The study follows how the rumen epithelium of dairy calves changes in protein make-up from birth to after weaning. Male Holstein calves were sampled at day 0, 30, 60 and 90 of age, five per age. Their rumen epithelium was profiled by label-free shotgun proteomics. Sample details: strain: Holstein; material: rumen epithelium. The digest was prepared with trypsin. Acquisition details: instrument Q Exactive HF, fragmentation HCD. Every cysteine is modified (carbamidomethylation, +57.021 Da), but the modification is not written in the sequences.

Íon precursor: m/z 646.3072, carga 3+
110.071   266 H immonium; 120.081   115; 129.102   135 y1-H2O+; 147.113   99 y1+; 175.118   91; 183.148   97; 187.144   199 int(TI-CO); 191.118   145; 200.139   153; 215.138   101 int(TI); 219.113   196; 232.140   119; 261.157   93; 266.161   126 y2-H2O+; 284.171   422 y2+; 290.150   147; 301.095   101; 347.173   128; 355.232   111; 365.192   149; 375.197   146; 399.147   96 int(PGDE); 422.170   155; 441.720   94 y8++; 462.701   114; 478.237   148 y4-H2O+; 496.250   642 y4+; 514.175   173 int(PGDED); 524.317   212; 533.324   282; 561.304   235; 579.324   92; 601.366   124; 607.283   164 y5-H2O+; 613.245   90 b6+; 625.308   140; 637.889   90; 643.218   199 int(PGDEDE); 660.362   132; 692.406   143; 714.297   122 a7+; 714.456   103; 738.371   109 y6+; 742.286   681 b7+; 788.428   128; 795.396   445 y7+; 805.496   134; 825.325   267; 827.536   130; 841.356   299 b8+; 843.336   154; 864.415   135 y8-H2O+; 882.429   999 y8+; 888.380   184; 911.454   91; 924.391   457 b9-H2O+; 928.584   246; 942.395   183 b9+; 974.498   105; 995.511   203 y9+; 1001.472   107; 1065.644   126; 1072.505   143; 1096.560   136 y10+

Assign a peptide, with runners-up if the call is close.
VPGDEDEVTISGLEPDHK [98%]
Apparently also in the isolation window: NLHTLILINNK, charge 2, m/z 646.89; its peaks: y2+ (261.157) | b3+ (365.192) | y3+ (375.197) | b5+ (579.324) | y5+ (601.366) | b6+ (692.406) | b7+ (805.496) | y7+ (827.536) | y8+ (928.584) | y9+ (1065.644)